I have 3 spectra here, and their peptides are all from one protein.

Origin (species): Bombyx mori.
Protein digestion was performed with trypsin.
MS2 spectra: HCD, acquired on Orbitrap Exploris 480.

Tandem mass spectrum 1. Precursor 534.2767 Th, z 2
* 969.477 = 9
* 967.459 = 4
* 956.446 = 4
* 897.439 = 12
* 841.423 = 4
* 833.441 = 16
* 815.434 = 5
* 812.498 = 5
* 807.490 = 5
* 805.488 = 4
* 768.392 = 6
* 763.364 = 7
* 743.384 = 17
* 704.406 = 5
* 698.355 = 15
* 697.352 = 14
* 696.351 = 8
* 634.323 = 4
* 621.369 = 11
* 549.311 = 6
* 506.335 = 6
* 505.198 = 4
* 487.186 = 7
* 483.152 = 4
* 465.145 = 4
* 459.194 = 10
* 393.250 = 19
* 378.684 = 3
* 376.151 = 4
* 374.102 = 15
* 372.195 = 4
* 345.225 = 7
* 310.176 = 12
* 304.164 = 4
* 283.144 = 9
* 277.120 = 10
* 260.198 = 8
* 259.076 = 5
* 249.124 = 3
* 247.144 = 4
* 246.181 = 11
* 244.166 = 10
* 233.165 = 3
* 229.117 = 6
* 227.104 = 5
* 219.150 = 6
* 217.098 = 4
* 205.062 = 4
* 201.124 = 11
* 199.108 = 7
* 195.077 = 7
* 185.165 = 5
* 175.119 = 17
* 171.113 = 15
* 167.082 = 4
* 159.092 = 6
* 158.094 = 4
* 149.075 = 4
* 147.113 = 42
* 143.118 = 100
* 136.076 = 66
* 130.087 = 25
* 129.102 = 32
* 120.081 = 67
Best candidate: GIEM(ox)DIFVK 0.99
Annotation: 120.081 (imm F); 129.102 (y1-H2O); 130.087 (y1-NH3); 143.118 (a2); 147.113 (y1); 171.113 (b2); 201.124 (internal DI-CO); 219.150 (internal FV-CO); 229.117 (internal DI); 246.181 (y2); 247.144 (internal FV); 376.151 (internal M(ox)DI); 393.250 (y3); 505.198 (internal IEM(ox)D); 506.335 (y4); 768.392 (y6); 833.441 (y7-CH4SO); 897.439 (y7)

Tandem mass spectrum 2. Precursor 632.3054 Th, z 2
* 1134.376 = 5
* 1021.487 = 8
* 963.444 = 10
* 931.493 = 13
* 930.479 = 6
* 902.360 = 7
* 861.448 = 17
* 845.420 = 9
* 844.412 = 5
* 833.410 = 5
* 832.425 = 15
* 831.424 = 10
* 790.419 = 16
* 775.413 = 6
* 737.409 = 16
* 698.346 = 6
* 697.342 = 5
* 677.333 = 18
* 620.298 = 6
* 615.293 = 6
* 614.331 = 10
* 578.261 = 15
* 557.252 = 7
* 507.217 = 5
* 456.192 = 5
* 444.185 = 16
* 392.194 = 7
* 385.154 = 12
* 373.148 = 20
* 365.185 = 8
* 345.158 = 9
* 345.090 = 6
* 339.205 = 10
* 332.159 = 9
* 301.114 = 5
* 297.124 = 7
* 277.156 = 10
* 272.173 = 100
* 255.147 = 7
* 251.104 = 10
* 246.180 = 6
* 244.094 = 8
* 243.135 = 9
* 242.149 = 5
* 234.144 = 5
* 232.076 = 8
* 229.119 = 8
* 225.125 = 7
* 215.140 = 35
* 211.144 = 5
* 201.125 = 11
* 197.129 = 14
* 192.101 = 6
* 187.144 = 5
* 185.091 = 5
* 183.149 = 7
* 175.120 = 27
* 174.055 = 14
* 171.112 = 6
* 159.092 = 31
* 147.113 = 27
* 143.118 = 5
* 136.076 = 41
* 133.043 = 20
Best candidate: ELC(cam)ALVADNMK 0.99
Annotation: 133.043 (imm C(cam)); 147.113 (y1); 215.140 (a2); 225.125 (b2-H2O); 243.135 (b2); 301.114 (internal ADN); 345.158 (internal LC(cam)A); 385.154 (b3-H2O); 392.194 (y3); 456.192 (b4-H2O); 507.217 (y4); 578.261 (y5); 677.333 (y6); 790.419 (y7); 844.412 (y8-NH3); 861.448 (y8); 1021.487 (y9)

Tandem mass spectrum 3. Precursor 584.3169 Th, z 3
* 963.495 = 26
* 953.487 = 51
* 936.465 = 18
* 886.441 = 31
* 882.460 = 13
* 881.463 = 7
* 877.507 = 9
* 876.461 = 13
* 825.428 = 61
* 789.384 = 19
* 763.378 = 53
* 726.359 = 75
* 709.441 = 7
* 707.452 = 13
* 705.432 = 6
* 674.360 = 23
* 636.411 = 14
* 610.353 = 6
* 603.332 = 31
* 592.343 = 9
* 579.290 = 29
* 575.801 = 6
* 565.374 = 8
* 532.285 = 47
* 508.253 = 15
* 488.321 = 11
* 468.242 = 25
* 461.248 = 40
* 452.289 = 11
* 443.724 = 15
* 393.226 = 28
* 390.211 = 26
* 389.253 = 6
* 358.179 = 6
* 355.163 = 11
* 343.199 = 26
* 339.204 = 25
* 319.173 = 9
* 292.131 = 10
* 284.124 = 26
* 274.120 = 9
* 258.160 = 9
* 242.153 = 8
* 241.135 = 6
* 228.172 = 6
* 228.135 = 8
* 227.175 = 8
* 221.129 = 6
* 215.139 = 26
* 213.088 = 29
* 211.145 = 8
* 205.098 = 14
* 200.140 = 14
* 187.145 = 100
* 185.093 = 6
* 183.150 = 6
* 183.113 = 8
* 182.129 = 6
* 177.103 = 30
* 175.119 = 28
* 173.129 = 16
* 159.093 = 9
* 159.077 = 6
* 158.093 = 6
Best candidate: SAPLQLLAAPDAAAAASGR 0.90
Annotation: 158.093 (y1-NH3); 159.077 (b2); 175.119 (y1); 228.135 (a3); 284.124 (internal APD); 319.173 (y3); 339.204 (internal PLQ); 355.163 (internal AAPD); 390.211 (y4); 443.724 (y10(2+)); 452.289 (internal PLQL); 461.248 (y5); 532.285 (y6); 565.374 (internal PLQLL); 592.343 (b6-H2O); 610.353 (b6); 636.411 (internal PLQLLA); 674.360 (y8); 705.432 (b7-H2O); 789.384 (y9); 886.441 (y10)
Probable second peptide in the scan: TLQVFADAFR, 2+, precursor 584.32. Ions: 215.139 (b2); 343.199 (b3); 393.226 (y3); 508.253 (y4); 579.290 (y5); 726.359 (y6); 825.428 (y7); 953.487 (y8)

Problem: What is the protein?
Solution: Uncharacterized protein (A0A8R2C9N6).